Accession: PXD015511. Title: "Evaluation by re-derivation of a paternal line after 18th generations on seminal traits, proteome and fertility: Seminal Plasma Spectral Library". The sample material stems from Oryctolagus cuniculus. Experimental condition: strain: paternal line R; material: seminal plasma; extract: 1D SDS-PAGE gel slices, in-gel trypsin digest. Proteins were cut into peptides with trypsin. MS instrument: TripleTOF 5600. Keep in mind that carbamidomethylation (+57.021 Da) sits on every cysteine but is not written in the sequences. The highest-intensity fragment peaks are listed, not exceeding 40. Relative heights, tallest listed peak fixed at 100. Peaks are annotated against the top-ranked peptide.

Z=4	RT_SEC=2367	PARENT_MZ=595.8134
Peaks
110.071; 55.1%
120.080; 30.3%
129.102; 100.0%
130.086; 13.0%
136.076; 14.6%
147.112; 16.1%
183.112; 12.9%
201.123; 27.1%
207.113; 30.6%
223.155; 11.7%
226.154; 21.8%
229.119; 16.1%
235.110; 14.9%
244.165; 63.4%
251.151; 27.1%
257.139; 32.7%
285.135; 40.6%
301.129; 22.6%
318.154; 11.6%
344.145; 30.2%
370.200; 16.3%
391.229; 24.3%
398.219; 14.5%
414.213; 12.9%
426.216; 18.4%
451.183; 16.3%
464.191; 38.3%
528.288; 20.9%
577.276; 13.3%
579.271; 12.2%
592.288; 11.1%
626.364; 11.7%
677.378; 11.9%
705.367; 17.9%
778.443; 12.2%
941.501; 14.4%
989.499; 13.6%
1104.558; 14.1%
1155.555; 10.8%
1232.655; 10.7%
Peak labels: {"y1 +K": 147.11, "y2 +P": 244.17, "y3 +F": 391.23, "y4 +H": 528.29, "y6 +HI": 778.44, "y7 +Y": 941.50, "y8 +Y": 1104.56, "y9 +K": 1232.66, "b2 +LD": 229.12, "b3 +D": 344.15, "y1-H2O": 129.10, "y1-NH3": 130.09, "y2-H2O": 226.15, "a2": 201.12, "internal-IHF": 398.22, "internal-YHI": 414.21, "internal-SFTD": 451.18, "internal-YYH": 464.19, "internal-YYHI": 577.28, "internal-KYYH": 592.29, "imm. H": 110.07, "imm. F": 120.08, "imm. Y": 136.08}
Candidate peptides:
- LDDLKSFTDIKYYHIHFPK	very high, 99%
Modified residues: none | Molecular formula: C114H166N26O30 | Calculated mass: 2379.2263 Da | Precursor mass error: -0.8 ppm | Matched intensity: 65% | Protein: Serpin domain-containing protein (A0A5F9CUK5) | Location: 294-312 | Species: Oryctolagus cuniculus | Measured neutral mass: 2379.224 Da | Stretches of unproven order: L1-D2, L4-I10, H14-I15